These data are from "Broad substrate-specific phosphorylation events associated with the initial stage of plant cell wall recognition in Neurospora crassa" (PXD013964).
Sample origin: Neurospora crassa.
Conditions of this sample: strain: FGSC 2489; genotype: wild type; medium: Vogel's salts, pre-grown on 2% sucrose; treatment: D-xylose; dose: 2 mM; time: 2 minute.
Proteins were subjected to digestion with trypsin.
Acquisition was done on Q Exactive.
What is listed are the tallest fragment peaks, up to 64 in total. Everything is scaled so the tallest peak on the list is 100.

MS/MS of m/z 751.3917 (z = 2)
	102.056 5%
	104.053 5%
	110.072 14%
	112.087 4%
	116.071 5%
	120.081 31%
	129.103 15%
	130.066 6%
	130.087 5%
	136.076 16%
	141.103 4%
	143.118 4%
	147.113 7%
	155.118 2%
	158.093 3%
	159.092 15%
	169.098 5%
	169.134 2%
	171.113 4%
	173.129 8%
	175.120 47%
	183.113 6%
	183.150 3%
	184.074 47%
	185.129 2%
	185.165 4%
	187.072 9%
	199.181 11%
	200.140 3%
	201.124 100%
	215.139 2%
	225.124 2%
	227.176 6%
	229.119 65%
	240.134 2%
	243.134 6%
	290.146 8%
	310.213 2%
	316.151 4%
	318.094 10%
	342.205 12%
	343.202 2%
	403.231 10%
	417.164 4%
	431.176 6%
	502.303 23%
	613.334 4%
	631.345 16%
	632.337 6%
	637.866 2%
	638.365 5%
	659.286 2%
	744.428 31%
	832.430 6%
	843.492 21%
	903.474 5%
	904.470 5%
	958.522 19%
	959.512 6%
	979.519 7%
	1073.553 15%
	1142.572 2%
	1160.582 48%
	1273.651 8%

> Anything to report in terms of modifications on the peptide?
The answer is no.

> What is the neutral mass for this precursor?
Using (m/z − 1.00728) × 2, the mass is 1500.769 Da.

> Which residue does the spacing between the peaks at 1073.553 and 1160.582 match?
Observed 87.029, residue mass 87.032, matched to serine (S).

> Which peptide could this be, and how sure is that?
DLLSDDVLEVIDR [0.99]

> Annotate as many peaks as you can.
ion	m/z
y(1)	175.12
y(2)	290.15
y(3)	403.23
y(4)	502.30
y(5)	631.35
y(6)	744.43
y(7)	843.49
y(8)	958.52
y(9)	1073.55
y(10)	1160.58
y(11)	1273.65
b(2)	229.12
b(3)	342.21
b(6)	659.29
y(1)-NH3	158.09
y(5)-H2O	613.33
y(10)-H2O	1142.57
a(2)	201.12
internal LL-CO	199.18
internal LE-CO	215.14
internal LE-H2O	225.12
internal LL	227.18
internal LE	243.13
internal LSD	316.15
internal SDD	318.09
internal SDDV	417.16
internal LSDD	431.18
imm E	102.06
imm R-NH3	112.09